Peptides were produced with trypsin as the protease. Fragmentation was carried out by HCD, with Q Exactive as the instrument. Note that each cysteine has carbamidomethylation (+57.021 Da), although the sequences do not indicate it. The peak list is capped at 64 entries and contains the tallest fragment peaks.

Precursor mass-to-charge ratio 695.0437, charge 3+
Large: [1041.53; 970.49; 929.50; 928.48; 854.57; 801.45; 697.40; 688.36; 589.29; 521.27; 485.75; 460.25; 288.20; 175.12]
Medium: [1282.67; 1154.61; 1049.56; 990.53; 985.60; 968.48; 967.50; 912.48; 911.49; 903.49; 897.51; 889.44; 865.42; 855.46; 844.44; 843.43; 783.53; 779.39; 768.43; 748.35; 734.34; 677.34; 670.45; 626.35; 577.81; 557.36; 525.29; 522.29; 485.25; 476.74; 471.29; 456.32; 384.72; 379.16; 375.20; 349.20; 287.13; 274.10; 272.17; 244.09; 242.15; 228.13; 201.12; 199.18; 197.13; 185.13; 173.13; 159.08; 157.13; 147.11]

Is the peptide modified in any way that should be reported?
Negative.

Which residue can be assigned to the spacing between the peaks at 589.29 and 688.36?
Observed 99.07, residue mass 99.07, matched to valine (V).

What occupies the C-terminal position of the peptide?
The residue is arginine (R).

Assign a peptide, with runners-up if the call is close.
RVQELAASDALQLVEGDLR (0.99)

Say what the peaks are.
int(LA-CO) = 157.13 | int(AS) = 159.08 | y1 = 175.12 | int(LA) = 185.13 | int(VQ) = 228.13 | int(LQ) = 242.15 | int(ASD) = 274.10 | y2 = 288.20 | b6^2+ = 349.20 | b7^2+ = 384.72 | y4 = 460.25 | b9-H2O^2+ = 476.74 | b9^2+ = 485.75 | b10^2+ = 521.27 | b11^2+ = 577.81 | y5 = 589.29 | b5 = 626.35 | y6 = 688.36 | b6 = 697.40 | b7 = 768.43 | y7 = 801.45 | b8 = 855.46 | y8-H2O = 911.49 | y8-NH3 = 912.48 | y8 = 929.50 | b9 = 970.49 | b10 = 1041.53 | b11 = 1154.61 | b12 = 1282.67